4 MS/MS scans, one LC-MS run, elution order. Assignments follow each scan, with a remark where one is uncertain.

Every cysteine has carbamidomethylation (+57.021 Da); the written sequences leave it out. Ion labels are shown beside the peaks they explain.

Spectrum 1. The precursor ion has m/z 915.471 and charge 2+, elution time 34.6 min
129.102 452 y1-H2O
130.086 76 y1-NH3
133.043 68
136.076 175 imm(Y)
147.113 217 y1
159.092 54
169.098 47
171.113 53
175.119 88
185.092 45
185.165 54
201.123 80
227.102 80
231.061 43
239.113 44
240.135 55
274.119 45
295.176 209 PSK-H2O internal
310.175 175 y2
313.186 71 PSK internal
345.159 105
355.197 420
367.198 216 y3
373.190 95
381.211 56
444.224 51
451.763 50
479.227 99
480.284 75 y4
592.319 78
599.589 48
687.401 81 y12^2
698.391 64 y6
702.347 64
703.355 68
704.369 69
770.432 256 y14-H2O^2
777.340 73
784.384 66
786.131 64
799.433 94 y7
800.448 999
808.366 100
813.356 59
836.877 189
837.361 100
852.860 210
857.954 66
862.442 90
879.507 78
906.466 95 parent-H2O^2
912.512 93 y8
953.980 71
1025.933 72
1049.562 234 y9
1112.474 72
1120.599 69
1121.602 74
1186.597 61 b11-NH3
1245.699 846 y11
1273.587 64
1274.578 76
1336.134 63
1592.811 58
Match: (+42.01)-DDPSKPVHLTAFLGYK
Estimated probability: 90%
Competing matches: DDPSK(+42.01)PVHLTAFLGYK (10%)
Too few site-determining ions to place the modification firmly.
Modifications: acetylation on the N-terminus | Monoisotopic mass: 1828.9360 Da | Cleavages seen: 10 of 15 | Neutral mass: 1828.927 Da

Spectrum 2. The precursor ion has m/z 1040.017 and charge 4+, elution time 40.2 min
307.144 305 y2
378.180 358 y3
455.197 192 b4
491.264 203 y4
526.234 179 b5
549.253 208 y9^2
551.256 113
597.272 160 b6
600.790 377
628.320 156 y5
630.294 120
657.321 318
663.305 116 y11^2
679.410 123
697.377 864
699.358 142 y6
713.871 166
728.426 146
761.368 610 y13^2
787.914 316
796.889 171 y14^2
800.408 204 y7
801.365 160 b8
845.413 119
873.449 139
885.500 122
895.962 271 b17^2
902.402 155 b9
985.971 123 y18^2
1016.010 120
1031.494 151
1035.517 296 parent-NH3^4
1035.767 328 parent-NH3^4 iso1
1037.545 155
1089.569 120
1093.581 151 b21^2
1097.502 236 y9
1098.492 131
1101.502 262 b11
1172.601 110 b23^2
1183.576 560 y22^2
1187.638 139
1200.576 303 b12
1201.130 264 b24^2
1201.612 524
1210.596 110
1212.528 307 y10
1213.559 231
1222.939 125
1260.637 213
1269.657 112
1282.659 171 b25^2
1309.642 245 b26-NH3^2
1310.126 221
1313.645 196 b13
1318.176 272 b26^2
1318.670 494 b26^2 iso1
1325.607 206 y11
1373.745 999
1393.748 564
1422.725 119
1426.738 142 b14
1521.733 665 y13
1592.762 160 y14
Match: PPMEAAGFTAQVIILNHPGQISAGYAPVLDCHTAHIACK at M+1
Estimated probability: 85%
Competing matches: anything else (15%)
Modifications: only the fixed ones | Monoisotopic mass: 4155.0492 Da | Cleavages seen: 24 of 38 | Neutral mass: 4156.039 Da (M+1 peak)

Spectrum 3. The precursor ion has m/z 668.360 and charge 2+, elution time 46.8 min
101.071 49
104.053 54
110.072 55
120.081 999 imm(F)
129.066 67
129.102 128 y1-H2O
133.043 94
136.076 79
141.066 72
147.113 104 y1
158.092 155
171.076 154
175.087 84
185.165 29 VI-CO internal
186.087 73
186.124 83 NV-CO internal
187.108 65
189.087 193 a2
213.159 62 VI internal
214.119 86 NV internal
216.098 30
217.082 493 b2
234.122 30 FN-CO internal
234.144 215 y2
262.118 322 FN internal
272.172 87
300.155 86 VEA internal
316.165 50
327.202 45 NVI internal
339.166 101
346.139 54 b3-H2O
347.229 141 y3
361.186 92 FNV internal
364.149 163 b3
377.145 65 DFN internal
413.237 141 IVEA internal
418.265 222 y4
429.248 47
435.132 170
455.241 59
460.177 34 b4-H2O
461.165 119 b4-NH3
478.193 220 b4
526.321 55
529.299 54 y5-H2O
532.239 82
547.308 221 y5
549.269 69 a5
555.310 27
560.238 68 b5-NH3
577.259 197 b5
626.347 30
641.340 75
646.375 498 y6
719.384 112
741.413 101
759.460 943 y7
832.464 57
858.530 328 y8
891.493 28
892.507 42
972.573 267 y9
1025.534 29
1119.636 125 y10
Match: TDFNVIVEALSK
Estimated probability: 99%
Competing matches: -
Modifications: none | Monoisotopic mass: 1334.7082 Da | Cleavages seen: 10 of 11 | Neutral mass: 1334.705 Da

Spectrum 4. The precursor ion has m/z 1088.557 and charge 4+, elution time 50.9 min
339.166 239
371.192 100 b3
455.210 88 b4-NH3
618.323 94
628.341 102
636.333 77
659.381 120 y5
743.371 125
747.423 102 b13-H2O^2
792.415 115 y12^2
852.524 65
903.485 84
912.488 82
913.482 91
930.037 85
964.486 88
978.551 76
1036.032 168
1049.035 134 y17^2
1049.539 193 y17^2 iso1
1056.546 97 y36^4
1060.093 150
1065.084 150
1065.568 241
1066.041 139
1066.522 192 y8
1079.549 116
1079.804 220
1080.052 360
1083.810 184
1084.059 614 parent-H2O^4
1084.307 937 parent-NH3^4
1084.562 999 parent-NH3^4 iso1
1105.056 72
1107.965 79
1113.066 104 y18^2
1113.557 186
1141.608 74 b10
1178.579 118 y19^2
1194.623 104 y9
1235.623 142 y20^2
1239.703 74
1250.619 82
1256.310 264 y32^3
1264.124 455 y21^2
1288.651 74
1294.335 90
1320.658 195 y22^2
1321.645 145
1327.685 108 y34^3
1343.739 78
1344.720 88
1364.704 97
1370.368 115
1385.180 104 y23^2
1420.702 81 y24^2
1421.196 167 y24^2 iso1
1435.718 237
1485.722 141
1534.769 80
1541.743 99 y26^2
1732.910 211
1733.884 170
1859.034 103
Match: QLETLGQ(+0.98)EKLKLEAELGNMQGLVEDFKNKYEDEINKR
Estimated probability: 55%
Competing matches: Q(+0.98)LETLGQEKLKLEAELGNMQGLVEDFKNKYEDEINKR (30%); anything else (15%)
Too few site-determining ions to place the modification firmly.
Neutral mass: 4350.199 Da

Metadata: The analysed material came from Homo sapiens. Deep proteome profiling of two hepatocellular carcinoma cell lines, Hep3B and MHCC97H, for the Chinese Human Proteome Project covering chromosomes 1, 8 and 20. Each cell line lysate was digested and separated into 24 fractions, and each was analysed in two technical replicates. The experiment used HCD for fragmentation.